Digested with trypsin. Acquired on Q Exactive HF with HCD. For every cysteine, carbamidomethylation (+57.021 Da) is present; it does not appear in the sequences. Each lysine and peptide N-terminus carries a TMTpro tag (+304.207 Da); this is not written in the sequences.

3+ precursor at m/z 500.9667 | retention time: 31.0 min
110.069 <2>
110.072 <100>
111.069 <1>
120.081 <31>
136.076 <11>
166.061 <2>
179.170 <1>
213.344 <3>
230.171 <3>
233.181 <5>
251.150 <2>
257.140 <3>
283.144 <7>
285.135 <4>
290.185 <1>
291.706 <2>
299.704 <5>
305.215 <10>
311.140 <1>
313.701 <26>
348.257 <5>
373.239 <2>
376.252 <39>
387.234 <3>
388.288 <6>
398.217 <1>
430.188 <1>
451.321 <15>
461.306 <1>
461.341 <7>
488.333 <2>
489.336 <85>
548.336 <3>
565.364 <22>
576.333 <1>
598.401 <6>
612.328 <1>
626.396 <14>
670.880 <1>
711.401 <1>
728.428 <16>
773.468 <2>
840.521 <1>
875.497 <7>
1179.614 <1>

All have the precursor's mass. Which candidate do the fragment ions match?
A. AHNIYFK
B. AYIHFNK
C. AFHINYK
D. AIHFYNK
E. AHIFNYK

D
Matched b and y ions stand at 3 for A, 3 for B, 5 for C, 10 for D and 8 for E.

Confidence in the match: 0.99
Fragment assignments: y1 = 451.32, y2 = 565.36, y3 = 728.43, y4 = 875.50, b1 = 376.25, b2 = 489.34, b3 = 626.40, b3++ = 313.70, b4 = 773.47, b4++ = 387.23, y2-NH3 = 548.34, y3-NH3 = 711.40, a1 = 348.26, a2 = 461.34, a3 = 598.40, internal-IH = 251.15, internal-HF-CO = 257.14, internal-FY-CO = 283.14, internal-HF = 285.14, internal-FY = 311.14, internal-IHF = 398.22, imm. H = 110.07, imm. F = 120.08, imm. Y = 136.08, intact tag = 305.22